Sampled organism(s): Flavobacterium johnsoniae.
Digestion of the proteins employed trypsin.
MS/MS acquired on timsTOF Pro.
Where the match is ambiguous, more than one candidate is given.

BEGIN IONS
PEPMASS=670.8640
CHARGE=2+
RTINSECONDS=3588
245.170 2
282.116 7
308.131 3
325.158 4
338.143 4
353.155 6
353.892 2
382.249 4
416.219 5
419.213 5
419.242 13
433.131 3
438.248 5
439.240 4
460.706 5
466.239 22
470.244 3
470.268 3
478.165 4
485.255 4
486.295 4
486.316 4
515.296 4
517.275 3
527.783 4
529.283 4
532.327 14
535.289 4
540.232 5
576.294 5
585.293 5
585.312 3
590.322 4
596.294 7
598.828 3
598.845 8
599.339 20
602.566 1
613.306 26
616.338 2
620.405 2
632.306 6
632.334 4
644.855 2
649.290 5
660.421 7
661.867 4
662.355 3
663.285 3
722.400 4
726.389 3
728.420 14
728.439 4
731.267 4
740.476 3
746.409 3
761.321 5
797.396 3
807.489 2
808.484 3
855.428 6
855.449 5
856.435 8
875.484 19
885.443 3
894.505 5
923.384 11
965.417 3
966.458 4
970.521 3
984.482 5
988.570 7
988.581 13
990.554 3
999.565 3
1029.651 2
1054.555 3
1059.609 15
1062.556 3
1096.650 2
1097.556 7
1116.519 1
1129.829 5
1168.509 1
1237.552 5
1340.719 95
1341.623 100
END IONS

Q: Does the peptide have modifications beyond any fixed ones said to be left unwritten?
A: No, none to report.

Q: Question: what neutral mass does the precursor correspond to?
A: (m/z − 1.00728) × 2 = 1339.713 Da.

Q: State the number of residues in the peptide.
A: The peptide is 12 residues long.

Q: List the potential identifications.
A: SGHALFIEELPK (confidence 99%)

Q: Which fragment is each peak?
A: 282.12 [b3], 325.16 [a4], 353.16 [b4], 419.21 [b8-H2O++], 438.25 [y7++], 466.24 [b5], 486.30 [y4], 585.31 [a6], 590.32 [y10-NH3++], 598.85 [y10++], 613.31 [b6], 661.87 [p-H2O++], 662.36 [p-NH3++], 726.39 [b7], 728.42 [y6], 855.43 [b8], 875.48 [y7], 966.46 [b9-H2O], 984.48 [b9], 988.57 [y8], 1059.61 [y9], 1097.56 [b10], 1340.72 [p]

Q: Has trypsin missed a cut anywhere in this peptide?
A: Zero missed sites.

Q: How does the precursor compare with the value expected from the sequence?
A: The calculated m/z is 670.8641, so the error is -0.1 ppm.